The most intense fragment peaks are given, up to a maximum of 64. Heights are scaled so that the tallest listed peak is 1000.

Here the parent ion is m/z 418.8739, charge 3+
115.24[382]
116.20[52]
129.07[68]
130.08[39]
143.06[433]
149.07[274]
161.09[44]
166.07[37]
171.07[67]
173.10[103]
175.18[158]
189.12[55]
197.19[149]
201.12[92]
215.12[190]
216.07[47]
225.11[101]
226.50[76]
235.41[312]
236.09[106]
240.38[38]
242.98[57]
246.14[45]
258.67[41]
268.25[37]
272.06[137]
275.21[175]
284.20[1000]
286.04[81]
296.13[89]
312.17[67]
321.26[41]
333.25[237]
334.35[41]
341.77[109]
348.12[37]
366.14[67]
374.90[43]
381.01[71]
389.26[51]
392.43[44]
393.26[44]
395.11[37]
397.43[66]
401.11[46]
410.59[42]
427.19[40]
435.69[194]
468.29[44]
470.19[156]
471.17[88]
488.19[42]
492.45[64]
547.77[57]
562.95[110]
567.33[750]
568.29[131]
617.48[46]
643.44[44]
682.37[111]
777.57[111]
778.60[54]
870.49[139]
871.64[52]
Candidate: AAELSTDPHSAR (99%)
PTMs: none; Precursor mass error: -0.1 ppm; Explained intensity: 53%; Bonds covered: 10 of 11; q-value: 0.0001; Order not shown by the fragments: none
Assignments: {"284.20": "y5++", "567.33": "y5", "143.06": "b2", "115.24": "a2", "333.25": "y3", "435.69": "y8++", "175.18": "y1", "470.19": "y4", "870.49": "y8", "272.06": "b3", "568.29": "y5 13C", "682.37": "y6", "341.77": "y6++", "492.45": "y9++", "871.64": "y8 13C", "246.14": "y2", "392.43": "y7++"}

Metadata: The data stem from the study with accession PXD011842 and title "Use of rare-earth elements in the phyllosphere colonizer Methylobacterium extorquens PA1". Organism of origin: Methylorubrum extorquens PA1. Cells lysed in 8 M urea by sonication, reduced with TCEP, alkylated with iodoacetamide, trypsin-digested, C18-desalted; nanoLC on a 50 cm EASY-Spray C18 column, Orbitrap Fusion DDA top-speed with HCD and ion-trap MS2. The proteins underwent trypsin digestion. Measured on Orbitrap Fusion (HCD). Fragment masses are of low resolution, good to about 0.5 m/z.